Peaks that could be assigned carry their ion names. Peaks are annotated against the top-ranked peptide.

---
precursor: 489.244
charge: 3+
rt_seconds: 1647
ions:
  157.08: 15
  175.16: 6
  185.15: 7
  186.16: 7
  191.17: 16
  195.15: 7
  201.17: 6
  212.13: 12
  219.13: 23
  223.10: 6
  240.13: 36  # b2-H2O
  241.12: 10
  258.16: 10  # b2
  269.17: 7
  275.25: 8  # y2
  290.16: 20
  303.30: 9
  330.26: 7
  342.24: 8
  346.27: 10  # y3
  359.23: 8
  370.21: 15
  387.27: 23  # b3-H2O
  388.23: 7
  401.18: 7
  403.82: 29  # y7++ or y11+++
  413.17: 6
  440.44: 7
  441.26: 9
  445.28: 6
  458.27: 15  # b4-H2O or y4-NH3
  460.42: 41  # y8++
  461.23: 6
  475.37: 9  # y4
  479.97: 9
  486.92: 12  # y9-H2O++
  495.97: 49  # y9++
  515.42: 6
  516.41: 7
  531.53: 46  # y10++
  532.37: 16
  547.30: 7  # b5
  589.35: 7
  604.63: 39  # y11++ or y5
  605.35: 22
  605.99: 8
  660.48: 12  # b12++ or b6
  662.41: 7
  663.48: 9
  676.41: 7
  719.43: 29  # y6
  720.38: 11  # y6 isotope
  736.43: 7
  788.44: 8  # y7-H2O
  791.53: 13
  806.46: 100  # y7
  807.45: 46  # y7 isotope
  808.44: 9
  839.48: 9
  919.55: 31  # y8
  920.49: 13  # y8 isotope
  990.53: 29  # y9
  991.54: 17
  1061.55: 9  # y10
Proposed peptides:
- EQFAALSDEEAKK 0.99
Calculated mass: 1464.7096 Da
Explained intensity: 61%
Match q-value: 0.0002
Observed mass: 1464.710 Da
Residues the ladder does not order: E1-Q2, D8-E9

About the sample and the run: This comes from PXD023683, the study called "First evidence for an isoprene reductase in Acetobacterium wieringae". Conditions of this sample: organism: enrichment culture (Acetobacterium wieringae and Comamonas sp.); material: cells; medium: H2/bicarbonate minimal medium; treatment: no isoprene; time: 10 days. Proteins were subjected to digestion with trypsin. For these measurements the instrument was Orbitrap Fusion Lumos and fragmentation was done by HCD. Fragment masses are of low resolution, good to about 0.5 m/z.